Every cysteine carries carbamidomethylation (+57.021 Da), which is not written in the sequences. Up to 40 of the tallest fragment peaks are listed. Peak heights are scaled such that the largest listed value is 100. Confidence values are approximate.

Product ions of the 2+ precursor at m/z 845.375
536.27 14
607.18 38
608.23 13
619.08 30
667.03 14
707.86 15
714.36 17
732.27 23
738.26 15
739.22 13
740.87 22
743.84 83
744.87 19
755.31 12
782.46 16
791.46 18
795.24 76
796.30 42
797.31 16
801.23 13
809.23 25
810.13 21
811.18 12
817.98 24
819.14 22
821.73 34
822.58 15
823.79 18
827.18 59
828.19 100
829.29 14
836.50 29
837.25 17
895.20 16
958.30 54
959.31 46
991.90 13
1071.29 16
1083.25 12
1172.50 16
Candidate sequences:
1. LSDSDTLYGMAQCTK: very high
Bond coverage: 6 of 14
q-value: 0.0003
Ion assignments: 536.27 (y4 or y9^2+), 607.18 (y5), 608.23 (y5 iso1), 619.08 (b6), 732.27 (b7), 738.26 (y6), 795.24 (y7), 796.30 (y7 iso1), 836.50 (parent-H2O^2+), 895.20 (b8), 958.30 (y8), 1071.29 (y9), 1083.25 (b10), 1172.50 (y10)

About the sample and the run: The sample was digested using trypsin. Fragmentation mode: CID. Fragment m/z values are accurate only to about 0.5.